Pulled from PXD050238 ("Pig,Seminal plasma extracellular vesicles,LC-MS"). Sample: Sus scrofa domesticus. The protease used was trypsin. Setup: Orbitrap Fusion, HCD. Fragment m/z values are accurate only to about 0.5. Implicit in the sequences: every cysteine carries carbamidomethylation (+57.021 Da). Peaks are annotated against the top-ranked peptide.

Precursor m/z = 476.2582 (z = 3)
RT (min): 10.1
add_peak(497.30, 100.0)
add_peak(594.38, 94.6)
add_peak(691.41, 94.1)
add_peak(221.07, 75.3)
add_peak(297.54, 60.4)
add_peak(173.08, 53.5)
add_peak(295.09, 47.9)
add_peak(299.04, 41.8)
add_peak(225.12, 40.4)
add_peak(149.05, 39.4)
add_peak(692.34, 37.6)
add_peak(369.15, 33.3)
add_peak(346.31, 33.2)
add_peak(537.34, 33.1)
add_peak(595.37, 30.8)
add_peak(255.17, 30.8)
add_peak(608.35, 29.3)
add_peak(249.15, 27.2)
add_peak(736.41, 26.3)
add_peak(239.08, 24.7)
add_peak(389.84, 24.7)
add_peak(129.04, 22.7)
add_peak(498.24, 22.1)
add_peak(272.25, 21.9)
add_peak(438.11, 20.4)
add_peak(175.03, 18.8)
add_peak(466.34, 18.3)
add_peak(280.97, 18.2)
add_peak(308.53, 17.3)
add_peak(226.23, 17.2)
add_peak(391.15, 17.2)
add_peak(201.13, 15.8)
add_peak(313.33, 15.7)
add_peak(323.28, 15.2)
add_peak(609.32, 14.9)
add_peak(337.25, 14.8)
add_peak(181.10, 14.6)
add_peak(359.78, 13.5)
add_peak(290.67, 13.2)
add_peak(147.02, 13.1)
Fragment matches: 175.03 is y1 | 272.25 is y2 | 497.30 is y4 | 249.15 is y4^2+ | 594.38 is y5 | 691.41 is y6 | 346.31 is y6^2+ | 201.13 is b2 | 537.34 is b5 | 608.35 is b6 | 736.41 is b7 | 369.15 is b7^2+ | 359.78 is b7-H2O^2+ | 173.08 is a2 | 498.24 is y4 iso1 | 595.37 is y5 iso1 | 609.32 is b6 iso1 | 692.34 is y6 iso1
Interpretation: SLQHAAQPPPQPR
Probability: 99%
Also possible: n/a
Molecular formula: C62H99N21O18 | Calculated mass: 1425.7477 Da | Share of listed intensity explained: 54% | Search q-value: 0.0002 | Observed mass: 1425.753 Da